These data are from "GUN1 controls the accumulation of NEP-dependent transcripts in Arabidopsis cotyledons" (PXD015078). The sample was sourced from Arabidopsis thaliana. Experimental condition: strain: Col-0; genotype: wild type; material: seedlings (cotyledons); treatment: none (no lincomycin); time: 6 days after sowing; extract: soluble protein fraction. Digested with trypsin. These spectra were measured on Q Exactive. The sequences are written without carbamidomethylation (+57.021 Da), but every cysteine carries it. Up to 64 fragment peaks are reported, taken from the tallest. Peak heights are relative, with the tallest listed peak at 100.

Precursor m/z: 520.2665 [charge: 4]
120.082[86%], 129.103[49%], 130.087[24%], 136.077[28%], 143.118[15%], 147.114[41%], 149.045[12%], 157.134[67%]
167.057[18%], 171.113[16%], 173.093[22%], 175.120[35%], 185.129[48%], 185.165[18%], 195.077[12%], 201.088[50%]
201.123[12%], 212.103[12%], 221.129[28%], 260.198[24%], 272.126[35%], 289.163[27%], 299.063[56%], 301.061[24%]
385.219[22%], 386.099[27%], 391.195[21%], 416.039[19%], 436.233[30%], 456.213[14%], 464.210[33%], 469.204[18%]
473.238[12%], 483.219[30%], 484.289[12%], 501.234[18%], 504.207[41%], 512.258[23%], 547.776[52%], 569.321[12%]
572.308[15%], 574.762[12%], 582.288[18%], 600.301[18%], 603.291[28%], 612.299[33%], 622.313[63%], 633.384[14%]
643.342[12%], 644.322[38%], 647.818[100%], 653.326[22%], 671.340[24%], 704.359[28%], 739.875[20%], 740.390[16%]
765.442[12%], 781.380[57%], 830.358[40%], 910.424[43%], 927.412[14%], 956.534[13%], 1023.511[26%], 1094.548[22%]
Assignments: y1 = 147.114, y2 = 260.198, y4 = 484.289, y5 = 644.322, y6 = 781.380, y6++ = 391.195, y7 = 910.424, y8 = 1023.511, y8++ = 512.258, y9 = 1094.548, y9++ = 547.776, y10++ = 612.299, y11++ = 647.818, y12++ = 704.359, y13++ = 739.875, b2 = 171.113, b6 = 501.234, b7 = 600.301, b8 = 671.340, y1-H2O = 129.103, y1-NH3 = 130.087, y10-H2O++ = 603.291, b6-H2O = 483.219, b7-H2O = 582.288, b8-H2O = 653.326, a2 = 143.118, a6 = 473.238, a7 = 572.308, a8 = 643.342, internal-AL-CO = 157.134, internal-AE-CO = 173.093, internal-AL = 185.129, internal-AE = 201.088, internal-AEA = 272.126
Call: IGSEGGVALAEALEHCSHLK, confident
Modifications: only the fixed ones
Calculated monoisotopic mass: 2077.0262 Da
Precursor error: +5.1 ppm
Intensity explained: 58%
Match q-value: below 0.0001
Neutral mass: 2077.037 Da
Residues whose order the peaks leave open: I1-G2, S3-G6, S17-H18